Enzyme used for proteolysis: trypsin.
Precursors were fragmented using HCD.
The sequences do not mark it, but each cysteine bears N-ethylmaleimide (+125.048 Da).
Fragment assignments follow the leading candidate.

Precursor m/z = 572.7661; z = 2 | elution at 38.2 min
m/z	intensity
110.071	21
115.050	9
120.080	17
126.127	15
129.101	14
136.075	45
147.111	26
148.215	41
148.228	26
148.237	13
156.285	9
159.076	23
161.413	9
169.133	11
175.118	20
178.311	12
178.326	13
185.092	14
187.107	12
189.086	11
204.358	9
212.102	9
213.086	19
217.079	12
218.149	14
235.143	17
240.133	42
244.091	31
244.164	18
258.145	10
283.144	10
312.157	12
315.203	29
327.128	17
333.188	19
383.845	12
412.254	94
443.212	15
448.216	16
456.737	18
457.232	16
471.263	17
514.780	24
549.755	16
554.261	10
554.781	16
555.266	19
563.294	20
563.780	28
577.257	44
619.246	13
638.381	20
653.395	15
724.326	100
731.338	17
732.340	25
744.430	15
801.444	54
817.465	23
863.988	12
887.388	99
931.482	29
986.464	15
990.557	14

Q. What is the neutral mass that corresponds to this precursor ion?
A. It is 1143.518 Da, since (m/z − 1.00728) × 2 gives that value.

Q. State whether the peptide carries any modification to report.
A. Negative.

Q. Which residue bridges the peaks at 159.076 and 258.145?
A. The distance between the peaks is 99.069, which fits the residue mass of valine (V), 99.068.

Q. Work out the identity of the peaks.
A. 120.080 -> immonium F, 136.075 -> immonium Y, 159.076 -> b2, 175.118 -> y1, 240.133 -> b3-H2O, 258.145 -> b3, 333.188 -> y3, 448.216 -> y4, 577.257 -> y5, 724.326 -> y6, 887.388 -> y7, 986.464 -> y8

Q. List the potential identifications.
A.
1. ASVYFEDTGR (prob. 0.99)